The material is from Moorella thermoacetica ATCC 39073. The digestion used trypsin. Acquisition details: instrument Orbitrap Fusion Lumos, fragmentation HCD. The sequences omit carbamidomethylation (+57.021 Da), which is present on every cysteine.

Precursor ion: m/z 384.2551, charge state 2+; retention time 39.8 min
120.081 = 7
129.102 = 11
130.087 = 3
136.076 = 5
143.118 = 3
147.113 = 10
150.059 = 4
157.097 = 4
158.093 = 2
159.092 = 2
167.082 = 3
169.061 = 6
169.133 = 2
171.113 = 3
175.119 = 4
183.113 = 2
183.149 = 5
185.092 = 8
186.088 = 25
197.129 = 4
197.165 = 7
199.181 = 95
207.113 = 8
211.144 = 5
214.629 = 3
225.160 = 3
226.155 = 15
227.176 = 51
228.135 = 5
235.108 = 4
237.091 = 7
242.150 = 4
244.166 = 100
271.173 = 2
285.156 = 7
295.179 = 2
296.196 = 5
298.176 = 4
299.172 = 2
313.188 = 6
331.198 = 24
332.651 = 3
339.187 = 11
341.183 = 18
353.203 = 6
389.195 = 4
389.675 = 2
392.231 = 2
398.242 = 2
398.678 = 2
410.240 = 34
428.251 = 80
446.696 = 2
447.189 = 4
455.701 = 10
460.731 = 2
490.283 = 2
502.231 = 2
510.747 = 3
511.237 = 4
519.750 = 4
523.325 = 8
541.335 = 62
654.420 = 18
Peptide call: LLIPSPK
How sure: 0.99
Formula: C37H66N8O9 | Monoisotopic mass: 766.4953 Da | Backbone bonds with an ion: 6 of 6 | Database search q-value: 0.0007 | Observed mass: 766.496 Da | Stretches of unproven order: none
Ion assignments:
- y1+, 147.11
- y2+, 244.17
- y3+, 331.20
- y4+, 428.25
- y4++, 214.63
- y5+, 541.34
- y5++, 271.17
- y6+, 654.42
- b2+, 227.18
- y1-H2O+, 129.10
- y1-NH3+, 130.09
- y2-H2O+, 226.16
- y3-H2O+, 313.19
- y4-H2O+, 410.24
- y5-H2O+, 523.33
- a2+, 199.18
- int PS-CO, 157.10
- int PS-H2O, 167.08
- int IP-CO, 183.15
- int PS, 185.09
- int IP, 211.14
- int IPS, 298.18